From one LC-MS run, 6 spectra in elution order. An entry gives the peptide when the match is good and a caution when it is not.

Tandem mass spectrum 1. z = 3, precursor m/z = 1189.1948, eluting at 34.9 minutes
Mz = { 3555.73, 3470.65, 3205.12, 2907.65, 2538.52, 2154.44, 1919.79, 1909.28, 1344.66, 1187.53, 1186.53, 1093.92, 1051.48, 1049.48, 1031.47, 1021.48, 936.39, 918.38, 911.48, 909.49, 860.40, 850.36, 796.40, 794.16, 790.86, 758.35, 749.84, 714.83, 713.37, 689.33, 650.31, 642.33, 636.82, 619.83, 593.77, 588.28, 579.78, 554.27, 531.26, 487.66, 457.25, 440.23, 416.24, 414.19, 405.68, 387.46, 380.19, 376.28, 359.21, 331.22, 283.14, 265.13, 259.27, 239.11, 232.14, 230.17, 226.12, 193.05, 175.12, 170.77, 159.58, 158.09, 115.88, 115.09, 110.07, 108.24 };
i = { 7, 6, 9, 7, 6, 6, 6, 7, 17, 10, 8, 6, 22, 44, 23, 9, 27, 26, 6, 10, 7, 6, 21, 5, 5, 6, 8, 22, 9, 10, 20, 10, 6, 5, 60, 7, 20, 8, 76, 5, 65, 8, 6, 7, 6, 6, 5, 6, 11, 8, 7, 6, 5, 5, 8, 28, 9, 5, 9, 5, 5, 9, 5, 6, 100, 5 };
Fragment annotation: 175.12 -> y1, 232.14 -> y2, 457.25 -> y4, 642.33 -> y6, 713.37 -> y7, 860.40 -> y8, 359.21 -> b1, 416.24 -> b2, 531.26 -> b3, 588.28 -> b4, 689.33 -> b5, 936.39 -> b7, 1049.48 -> b8, 1186.53 -> b9, 593.77 -> b9^2, 650.31 -> b10^2, 714.83 -> b11^2, 758.35 -> b12^2, 158.09 -> y1-NH3, 440.23 -> y4-NH3, 554.27 -> y5-NH3, 796.40 -> y8-CH4SO, 909.49 -> y9-CH4SO, 1344.66 -> y13-CH4SO, 918.38 -> b7-H2O, 1031.47 -> b8-H2O, 331.22 -> a1, 1021.48 -> a8, 226.12 -> int. PQ, 239.11 -> int. TH, 283.14 -> int. ANP, 380.19 -> int. HIE, 110.07 -> imm(H), 230.17 -> tag ion, 1187.53 -> b9 13C
Peptide call: (tmt)-EGDGTC(cam)SLHIESTHGDDDGNYTIM(ox)AANPQGR via the M+2 peak
Confidence: 98%
PTMs: a TMT 6/10/11-plex tag on the N-terminus, carbamidomethylation on C6 and oxidation on M24 | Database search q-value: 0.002 | Order not shown by the fragments: C6-S7, T13-I23, A26-N27, P28-Q29

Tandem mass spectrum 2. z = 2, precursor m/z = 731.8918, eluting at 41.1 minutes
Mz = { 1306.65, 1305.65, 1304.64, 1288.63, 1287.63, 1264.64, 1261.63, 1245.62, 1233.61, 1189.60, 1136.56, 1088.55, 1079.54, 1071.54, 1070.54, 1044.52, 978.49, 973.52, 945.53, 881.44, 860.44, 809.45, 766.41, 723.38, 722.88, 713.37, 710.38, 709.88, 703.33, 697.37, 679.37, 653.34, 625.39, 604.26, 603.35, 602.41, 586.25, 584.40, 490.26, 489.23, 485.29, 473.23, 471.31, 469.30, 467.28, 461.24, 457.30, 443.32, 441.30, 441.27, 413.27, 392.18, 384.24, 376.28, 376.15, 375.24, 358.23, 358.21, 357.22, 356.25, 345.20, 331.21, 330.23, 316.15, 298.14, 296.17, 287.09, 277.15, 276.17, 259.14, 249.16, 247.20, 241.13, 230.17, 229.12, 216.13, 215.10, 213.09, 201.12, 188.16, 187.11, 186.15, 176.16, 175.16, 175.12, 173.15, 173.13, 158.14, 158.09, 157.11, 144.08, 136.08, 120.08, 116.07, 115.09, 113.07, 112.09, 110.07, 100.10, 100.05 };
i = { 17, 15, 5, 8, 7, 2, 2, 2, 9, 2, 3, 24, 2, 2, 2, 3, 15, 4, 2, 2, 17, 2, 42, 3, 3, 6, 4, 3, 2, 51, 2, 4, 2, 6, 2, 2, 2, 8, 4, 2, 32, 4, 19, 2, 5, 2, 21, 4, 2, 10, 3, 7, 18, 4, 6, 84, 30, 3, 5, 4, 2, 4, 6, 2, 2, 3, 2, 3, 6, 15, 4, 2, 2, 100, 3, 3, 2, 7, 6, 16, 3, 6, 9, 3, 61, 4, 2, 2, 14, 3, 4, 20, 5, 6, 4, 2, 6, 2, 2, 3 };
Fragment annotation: 175.12 -> y1, 276.17 -> y2, 375.24 -> y3, 490.26 -> y4, 603.35 -> y5, 766.41 -> y6, 881.44 -> y7, 978.49 -> y8, 1079.54 -> y9, 1136.56 -> y10, 384.24 -> b2, 485.29 -> b3, 697.37 -> b5, 860.44 -> b6, 973.52 -> b7, 1088.55 -> b8, 157.11 -> y1-H2O, 158.09 -> y1-NH3, 259.14 -> y2-NH3, 357.22 -> y3-H2O, 358.21 -> y3-NH3, 473.23 -> y4-NH3, 467.28 -> b3-H2O, 679.37 -> b5-H2O, 1070.54 -> b8-H2O, 356.25 -> a2, 457.30 -> a3, 945.53 -> a7, 722.88 -> parent-H2O^2, 723.38 -> parent-NH3^2, 173.13 -> int. VT-CO, 187.11 -> int. DV-CO, 201.12 -> int. VT, 213.09 -> int. PD, 215.10 -> int. DV, 229.12 -> int. ID, 249.16 -> int. YI-CO, 277.15 -> int. YI, 298.14 -> int. DVT-H2O, 316.15 -> int. DVT, 376.15 -> int. PDY, 392.18 -> int. DYI, 489.23 -> int. PDYI, 604.26 -> int. PDYID, 703.33 -> int. PDYIDV, 112.09 -> imm(R-NH3), 136.08 -> imm(Y), 230.17 -> tag ion, 1071.54 -> b8-H2O 13C
Peptide call: (tmt)-PGTPDYIDVTR
Confidence: 99%
PTMs: a TMT 6/10/11-plex tag on the N-terminus | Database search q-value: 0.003 | Order not shown by the fragments: none

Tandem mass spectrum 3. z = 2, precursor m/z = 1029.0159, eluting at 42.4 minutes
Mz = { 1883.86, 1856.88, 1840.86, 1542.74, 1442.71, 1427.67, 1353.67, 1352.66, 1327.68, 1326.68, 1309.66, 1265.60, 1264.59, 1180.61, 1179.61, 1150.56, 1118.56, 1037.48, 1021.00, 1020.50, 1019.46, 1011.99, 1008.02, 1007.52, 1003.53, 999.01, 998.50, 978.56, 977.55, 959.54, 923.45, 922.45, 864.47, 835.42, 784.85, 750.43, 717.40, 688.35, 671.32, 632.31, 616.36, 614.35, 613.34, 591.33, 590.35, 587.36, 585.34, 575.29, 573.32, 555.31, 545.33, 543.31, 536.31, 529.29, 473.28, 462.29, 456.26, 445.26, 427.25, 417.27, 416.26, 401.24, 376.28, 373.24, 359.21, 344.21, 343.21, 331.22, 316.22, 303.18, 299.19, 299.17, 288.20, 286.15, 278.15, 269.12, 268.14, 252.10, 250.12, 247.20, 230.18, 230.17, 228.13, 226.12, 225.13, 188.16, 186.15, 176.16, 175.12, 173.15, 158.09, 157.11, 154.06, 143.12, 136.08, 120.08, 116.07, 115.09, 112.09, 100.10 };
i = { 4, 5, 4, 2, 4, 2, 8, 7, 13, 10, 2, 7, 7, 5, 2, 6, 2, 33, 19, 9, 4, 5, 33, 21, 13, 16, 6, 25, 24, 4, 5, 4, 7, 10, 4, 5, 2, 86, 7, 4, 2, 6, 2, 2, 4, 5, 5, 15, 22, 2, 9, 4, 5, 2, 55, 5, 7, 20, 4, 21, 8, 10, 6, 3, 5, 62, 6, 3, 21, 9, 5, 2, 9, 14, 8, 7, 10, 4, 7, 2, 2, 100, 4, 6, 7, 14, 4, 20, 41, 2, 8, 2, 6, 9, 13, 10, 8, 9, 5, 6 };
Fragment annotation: 175.12 -> y1, 303.18 -> y2, 416.26 -> y3, 473.28 -> y4, 344.21 -> b1, 445.26 -> b2, 573.32 -> b3, 688.35 -> b4, 835.42 -> b5, 922.45 -> b6, 1037.48 -> b7, 1150.56 -> b8, 157.11 -> y1-H2O, 158.09 -> y1-NH3, 286.15 -> y2-NH3, 456.26 -> y4-NH3, 1003.53 -> y8-NH3, 1118.56 -> y9-NH3, 1352.66 -> y11-NH3, 427.25 -> b2-H2O, 555.31 -> b3-H2O, 671.32 -> b4-NH3, 1019.46 -> b7-H2O, 316.22 -> a1, 417.27 -> a2, 545.33 -> a3, 1020.50 -> parent-NH3^2, 299.17 -> int. GIQ, 112.09 -> imm(R-NH3), 120.08 -> imm(F), 136.08 -> imm(Y), 230.17 -> tag ion, 923.45 -> b6 13C, 1021.00 -> parent-NH3^2 13C, 1353.67 -> y11-NH3 13C
Peptide call: (tmt)-NTQDFSDIN(deam)YRGIQR
Confidence: 90%
PTMs: a TMT 6/10/11-plex tag on the N-terminus and deamidation on N9 | Order not shown by the fragments: N9-R11

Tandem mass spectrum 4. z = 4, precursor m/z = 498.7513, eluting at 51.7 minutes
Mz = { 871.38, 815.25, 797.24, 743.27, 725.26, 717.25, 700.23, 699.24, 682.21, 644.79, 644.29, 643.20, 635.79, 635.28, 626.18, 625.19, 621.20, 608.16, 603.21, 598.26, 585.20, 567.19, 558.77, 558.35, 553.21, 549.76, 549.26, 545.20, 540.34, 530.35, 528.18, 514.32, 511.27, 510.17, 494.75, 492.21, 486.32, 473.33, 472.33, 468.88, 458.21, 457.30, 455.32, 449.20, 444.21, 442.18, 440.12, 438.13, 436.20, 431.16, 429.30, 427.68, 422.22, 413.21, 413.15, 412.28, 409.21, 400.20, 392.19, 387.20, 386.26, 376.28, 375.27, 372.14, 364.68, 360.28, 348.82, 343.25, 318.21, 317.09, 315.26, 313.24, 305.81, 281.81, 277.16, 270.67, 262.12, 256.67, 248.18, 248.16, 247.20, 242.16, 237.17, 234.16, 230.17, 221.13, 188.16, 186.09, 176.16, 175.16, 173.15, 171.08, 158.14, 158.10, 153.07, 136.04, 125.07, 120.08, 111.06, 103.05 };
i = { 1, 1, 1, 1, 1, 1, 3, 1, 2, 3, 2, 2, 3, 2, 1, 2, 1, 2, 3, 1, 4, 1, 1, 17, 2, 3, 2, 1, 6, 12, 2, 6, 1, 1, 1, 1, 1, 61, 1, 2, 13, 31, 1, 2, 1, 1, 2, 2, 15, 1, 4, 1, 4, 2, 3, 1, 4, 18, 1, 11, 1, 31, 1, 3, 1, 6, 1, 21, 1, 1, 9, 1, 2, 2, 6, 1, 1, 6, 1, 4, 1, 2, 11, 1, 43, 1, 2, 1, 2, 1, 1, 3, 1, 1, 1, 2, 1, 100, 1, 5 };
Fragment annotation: 376.28 -> y1, 473.33 -> y2, 237.17 -> y2^2, 444.21 -> y5^2, 644.29 -> y9^2, 343.25 -> b1, 457.30 -> b2, 558.35 -> b3, 455.32 -> y2-H2O, 549.26 -> y7-H2O^2, 635.28 -> y9-H2O^2, 540.34 -> b3-H2O, 315.26 -> a1, 429.30 -> a2, 530.35 -> a3, 262.12 -> int. FN, 120.08 -> imm(F), 230.17 -> tag ion, 549.76 -> y7-H2O^2 13C, 635.79 -> y9-H2O^2 13C, 644.79 -> y9^2 13C
Peptide call: (tmt)-LNTFGDEVFNDPK(tmt) plus a calcium ion in place of two protons (+37.947 Da), site not determined
Confidence: 90%

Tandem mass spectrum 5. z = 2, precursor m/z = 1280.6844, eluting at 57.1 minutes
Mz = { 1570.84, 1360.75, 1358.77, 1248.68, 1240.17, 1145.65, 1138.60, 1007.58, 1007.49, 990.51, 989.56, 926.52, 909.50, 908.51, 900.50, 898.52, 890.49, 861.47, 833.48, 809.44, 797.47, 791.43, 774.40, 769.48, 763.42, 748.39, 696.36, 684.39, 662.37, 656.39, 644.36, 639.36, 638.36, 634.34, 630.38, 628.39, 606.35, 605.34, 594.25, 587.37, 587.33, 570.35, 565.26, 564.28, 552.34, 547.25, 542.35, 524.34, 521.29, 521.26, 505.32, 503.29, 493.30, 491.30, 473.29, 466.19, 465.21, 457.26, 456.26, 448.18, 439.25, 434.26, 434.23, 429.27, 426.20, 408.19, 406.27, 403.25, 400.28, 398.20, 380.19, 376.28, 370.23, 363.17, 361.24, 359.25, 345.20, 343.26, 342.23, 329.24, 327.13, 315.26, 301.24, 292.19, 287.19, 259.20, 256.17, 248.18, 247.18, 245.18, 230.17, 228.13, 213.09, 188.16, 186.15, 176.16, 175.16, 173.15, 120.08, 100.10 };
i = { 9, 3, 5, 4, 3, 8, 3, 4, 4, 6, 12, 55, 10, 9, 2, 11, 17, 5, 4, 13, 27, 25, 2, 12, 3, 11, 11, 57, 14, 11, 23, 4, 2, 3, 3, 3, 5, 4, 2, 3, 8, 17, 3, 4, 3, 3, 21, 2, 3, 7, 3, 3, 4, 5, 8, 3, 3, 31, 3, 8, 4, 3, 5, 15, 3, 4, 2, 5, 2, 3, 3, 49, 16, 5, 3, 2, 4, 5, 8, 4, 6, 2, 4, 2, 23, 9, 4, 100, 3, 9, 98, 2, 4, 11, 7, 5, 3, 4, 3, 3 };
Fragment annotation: none made
Peptide call: unknown

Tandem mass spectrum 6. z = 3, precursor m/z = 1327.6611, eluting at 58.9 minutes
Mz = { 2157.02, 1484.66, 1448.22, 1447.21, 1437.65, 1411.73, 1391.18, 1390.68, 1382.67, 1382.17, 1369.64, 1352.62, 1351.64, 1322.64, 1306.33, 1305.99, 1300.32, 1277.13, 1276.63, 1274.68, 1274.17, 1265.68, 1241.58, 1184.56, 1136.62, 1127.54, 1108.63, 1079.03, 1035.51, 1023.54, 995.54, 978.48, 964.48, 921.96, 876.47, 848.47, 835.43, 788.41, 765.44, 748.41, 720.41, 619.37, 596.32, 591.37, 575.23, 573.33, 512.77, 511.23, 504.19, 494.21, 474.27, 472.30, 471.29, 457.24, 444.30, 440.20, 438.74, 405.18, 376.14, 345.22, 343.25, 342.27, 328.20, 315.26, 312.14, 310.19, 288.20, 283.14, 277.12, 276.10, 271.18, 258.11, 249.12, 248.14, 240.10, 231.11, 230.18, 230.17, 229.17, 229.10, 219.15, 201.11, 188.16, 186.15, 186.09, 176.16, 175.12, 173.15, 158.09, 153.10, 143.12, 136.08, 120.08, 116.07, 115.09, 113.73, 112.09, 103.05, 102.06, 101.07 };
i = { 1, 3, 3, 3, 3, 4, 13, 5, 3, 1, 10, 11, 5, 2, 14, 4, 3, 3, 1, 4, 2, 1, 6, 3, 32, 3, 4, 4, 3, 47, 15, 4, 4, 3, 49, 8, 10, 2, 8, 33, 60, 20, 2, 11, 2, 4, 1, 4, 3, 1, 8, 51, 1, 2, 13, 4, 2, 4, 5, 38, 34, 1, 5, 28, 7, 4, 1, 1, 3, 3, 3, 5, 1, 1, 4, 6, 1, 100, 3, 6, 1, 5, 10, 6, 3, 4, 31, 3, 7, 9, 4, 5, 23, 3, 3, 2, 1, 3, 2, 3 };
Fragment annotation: 175.12 -> y1, 288.20 -> y2, 345.22 -> y3, 474.27 -> y4, 573.33 -> y5, 720.41 -> y6, 835.43 -> y7, 964.48 -> y8, 1127.54 -> y9, 1184.56 -> y10, 1241.58 -> y11, 1369.64 -> y12, 1484.66 -> y13, 978.48 -> y15^2, 1035.51 -> y16^2, 1079.03 -> y17^2, 343.25 -> b1, 472.30 -> b2, 619.37 -> b3, 748.41 -> b4, 876.47 -> b5, 1023.54 -> b6, 1136.62 -> b7, 158.09 -> y1-NH3, 271.18 -> y2-NH3, 328.20 -> y3-NH3, 457.24 -> y4-NH3, 1352.62 -> y12-NH3, 315.26 -> a1, 444.30 -> a2, 591.37 -> a3, 848.47 -> a5, 995.54 -> a6, 1108.63 -> a7, 1305.99 -> parent-CH4SO^3, 240.10 -> int. EQ-H2O, 249.12 -> int. EF-CO, 258.11 -> int. EQ, 277.12 -> int. EF, 376.14 -> int. PM(ox)M, 405.18 -> int. FEQ, 504.19 -> int. PM(ox)MQ, 575.23 -> int. PM(ox)MQA, 101.07 -> imm(Q), 102.06 -> imm(E), 112.09 -> imm(R-NH3), 120.08 -> imm(F), 136.08 -> imm(Y), 230.17 -> tag ion, 1306.33 -> parent-CH4SO^3 13C
Peptide call: (tmt)-IEFEQFLPM(ox)MQAISNNK(tmt)DQGGYEDFVEGLR via the M+1 peak
Confidence: 55%
Alternatives: (tmt)-IEFEQFLPMM(ox)QAISNNK(tmt)DQGGYEDFVEGLR via the M+1 peak (40%)
Positional isomers that this scan does not fully resolve.

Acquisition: The sample material stems from Mus musculus. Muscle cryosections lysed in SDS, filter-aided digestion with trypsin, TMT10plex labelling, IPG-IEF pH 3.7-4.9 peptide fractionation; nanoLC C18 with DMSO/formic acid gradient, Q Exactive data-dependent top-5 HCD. Recorded for this sample: strain: C57BL/6 background; material: tibialis anterior muscle; health: mixed: healthy and Duchenne muscular dystrophy models; multiplexed genotypes: wild type, mdx, mdx52 (3 mice each); fraction: IEF fraction 22. The peptides result from digestion with trypsin. Acquisition: HCD on Q Exactive.